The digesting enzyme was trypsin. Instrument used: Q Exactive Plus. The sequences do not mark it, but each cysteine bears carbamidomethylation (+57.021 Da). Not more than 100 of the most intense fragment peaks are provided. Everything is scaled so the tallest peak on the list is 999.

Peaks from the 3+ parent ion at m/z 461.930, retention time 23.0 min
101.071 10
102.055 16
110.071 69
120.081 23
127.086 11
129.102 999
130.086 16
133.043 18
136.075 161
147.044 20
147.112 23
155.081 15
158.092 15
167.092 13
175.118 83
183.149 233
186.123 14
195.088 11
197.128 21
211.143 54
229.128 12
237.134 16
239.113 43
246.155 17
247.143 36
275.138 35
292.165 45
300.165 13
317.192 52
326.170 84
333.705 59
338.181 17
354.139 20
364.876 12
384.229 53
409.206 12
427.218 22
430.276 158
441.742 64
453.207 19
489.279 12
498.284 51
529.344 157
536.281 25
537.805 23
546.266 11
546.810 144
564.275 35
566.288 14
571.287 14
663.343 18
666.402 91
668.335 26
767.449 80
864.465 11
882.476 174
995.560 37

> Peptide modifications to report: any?
No, there is none to report.

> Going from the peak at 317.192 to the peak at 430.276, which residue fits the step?
The gap comes to 113.084. The residue that fits is leucine or isoleucine (L/I), residue mass 113.084.

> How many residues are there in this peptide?
Length: 12 residues.

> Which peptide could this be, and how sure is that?
YKPIDTHVIAAR
Conf.: confident

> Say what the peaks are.
175.118	y1 +R
246.155	y2 +A
317.192	y3 +A
430.276	y4 +I
529.344	y5 +V
666.402	y6 +H
333.705	y6++
767.449	y7 +T
384.229	y7++
882.476	y8 +D
441.742	y8++
995.560	y9 +I
498.284	y9++
546.810	y10++ +P
364.876	y10+++
292.165	b2 +YK
158.092	y1-NH3
229.128	y2-NH3
300.165	y3-NH3
864.465	y8-H2O
489.279	y9-H2O++
537.805	y10-H2O++
275.138	b2-NH3
183.149	int. PI-CO
211.143	int. PI
237.134	int. HV
239.113	int. TH
326.170	int. PID
338.181	int. THV
354.139	int. DTH
427.218	int. PIDT
453.207	int. DTHV
564.275	int. PIDTH
663.343	int. PIDTHV
110.071	imm(H)
136.075	imm(Y)